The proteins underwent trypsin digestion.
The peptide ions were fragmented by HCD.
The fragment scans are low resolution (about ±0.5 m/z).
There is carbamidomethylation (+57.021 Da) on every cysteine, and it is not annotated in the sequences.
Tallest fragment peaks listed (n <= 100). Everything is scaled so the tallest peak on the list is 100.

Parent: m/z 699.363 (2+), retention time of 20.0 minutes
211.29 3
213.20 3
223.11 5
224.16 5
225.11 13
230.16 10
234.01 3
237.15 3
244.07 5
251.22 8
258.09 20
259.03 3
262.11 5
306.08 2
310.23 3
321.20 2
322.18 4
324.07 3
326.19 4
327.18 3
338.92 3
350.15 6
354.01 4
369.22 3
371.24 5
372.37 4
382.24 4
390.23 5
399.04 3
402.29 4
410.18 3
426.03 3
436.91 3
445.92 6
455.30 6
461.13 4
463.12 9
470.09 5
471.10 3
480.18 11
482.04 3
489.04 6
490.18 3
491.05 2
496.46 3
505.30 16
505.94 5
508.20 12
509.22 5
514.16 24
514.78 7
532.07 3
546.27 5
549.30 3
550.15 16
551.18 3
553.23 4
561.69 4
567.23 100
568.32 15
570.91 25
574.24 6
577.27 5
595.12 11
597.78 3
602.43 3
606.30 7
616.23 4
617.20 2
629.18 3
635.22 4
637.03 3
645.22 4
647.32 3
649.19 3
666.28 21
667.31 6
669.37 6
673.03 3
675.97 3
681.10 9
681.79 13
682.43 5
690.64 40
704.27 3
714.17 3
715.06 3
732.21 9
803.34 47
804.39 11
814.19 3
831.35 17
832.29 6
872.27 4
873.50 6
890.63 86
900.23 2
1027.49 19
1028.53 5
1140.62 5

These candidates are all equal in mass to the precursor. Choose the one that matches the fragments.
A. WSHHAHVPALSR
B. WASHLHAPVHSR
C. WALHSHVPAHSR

Best fit: C
The number of matched b and y ions is 7 for A, 14 for B and 20 for C.

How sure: 0.99
Assigned peaks: 567.23 [y_5+], 890.63 [y_8+], 803.34 [y_7+], 690.64 [parent-H2O++], 570.91 [y_10++], 514.16 [y_9++], 666.28 [y_6+], 258.09 [b_2+], 1027.49 [y_9+], 831.35 [b_7+], 550.15 [y_5-NH3+], 505.30 [y_9-H2O++], 568.32 [y_5+ 13C], 508.20 [b_4+], 595.12 [b_5+], 480.18 [a_4+], 804.39 [y_7+ 13C], 230.16 [a_2+], 732.21 [b_6+], 667.31 [y_6+ 13C], 832.29 [b_7+ 13C], 509.22 [b_4+ 13C], 262.11 [y_2+], 244.07 [y_2-H2O+], 470.09 [y_4+], 577.27 [b_5-H2O+], 1140.62 [y_10+], 1028.53 [y_9+ 13C], 371.24 [b_3+], 551.18 [y_5-NH3+ 13C]